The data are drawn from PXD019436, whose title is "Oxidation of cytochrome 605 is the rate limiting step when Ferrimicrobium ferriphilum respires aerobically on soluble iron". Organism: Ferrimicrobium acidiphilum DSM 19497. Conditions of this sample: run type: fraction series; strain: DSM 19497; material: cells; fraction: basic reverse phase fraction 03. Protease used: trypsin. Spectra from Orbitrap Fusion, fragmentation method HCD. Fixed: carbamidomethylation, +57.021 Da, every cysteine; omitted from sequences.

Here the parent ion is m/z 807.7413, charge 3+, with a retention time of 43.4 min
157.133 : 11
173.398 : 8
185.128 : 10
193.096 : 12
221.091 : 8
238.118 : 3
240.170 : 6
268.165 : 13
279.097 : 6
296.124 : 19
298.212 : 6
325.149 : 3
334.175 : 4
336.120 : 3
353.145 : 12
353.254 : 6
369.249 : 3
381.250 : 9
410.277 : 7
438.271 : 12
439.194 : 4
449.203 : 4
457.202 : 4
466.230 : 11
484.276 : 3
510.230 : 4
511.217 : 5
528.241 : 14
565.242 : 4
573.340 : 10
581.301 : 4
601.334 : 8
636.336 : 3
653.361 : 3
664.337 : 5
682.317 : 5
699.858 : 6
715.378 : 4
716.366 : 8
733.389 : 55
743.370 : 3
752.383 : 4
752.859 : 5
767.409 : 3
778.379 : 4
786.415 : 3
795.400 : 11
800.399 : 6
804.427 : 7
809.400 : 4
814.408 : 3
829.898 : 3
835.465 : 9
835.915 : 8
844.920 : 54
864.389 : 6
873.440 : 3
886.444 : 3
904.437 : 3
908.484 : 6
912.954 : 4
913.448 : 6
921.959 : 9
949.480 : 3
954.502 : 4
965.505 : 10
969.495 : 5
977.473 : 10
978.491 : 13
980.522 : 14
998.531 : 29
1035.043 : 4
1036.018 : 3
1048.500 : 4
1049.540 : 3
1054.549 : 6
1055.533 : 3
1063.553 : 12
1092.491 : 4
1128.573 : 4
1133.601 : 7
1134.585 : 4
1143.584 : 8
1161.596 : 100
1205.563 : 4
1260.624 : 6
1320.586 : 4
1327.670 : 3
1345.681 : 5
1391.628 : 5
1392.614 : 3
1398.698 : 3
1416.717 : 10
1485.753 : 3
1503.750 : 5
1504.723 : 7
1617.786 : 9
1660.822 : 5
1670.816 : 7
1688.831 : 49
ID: ALLADIHTYYPSASNAPGLLGYN
ID confidence: near certain
Alternatives: nothing close
Mods: none | Share of listed intensity explained: 78% | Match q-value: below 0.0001 | Protein: Leucine-specific-binding protein (livK, A0A0D8FQH3) | Taxon: Ferrimicrobium acidiphilum | Observed mass: 2420.202 Da | Peptide ends: one end was not made by the enzyme | Order not shown by the fragments: A1-L2, I6-T8, P11-S12, Y22-N23
Fragment matches: [(157.13, "a2"), (185.13, "b2"), (193.10, "GY-CO internal"), (221.09, "GY internal"), (268.17, "PGL internal"), (279.10, "y2-NH3"), (296.12, "y2"), (298.21, "b3"), (334.18, "LGY internal"), (336.12, "y3-NH3"), (353.15, "y3"), (369.25, "b4"), (381.25, "PGLL internal"), (438.27, "PGLLG internal"), (449.20, "y4-NH3"), (457.20, "PSASN internal"), (466.23, "y4"), (484.28, "b5"), (511.22, "YYPS internal"), (528.24, "PSASNA internal"), (565.24, "HTYY internal"), (581.30, "b10(2+)"), (601.33, "PGLLGY internal"), (636.34, "y6"), (664.34, "b12-H2O(2+)"), (699.86, "b13-H2O(2+)"), (716.37, "y7-NH3"), (733.39, "y7"), (743.37, "b14-H2O(2+)"), (752.38, "b14(2+)"), (800.40, "b15-H2O(2+)"), (804.43, "y8"), (809.40, "b15(2+)"), (835.47, "b8"), (835.92, "b16-H2O(2+)"), (844.92, "b16(2+)"), (912.95, "b18-H2O(2+)"), (913.45, "b18-NH3(2+)"), (921.96, "b18(2+)"), (969.50, "b19-H2O(2+)"), (978.49, "b19(2+)"), (980.52, "b9-H2O"), (998.53, "b9"), (1035.04, "b20(2+)"), (1054.55, "b21-H2O(2+)"), (1063.55, "b21(2+)"), (1133.60, "a10"), (1143.58, "b10-H2O"), (1161.60, "b10"), (1260.62, "y13"), (1327.67, "b12-H2O"), (1345.68, "b12"), (1398.70, "b13-H2O"), (1416.72, "b13"), (1485.75, "b14-H2O"), (1503.75, "b14"), (1617.79, "b15"), (1670.82, "b16-H2O"), (1688.83, "b16")]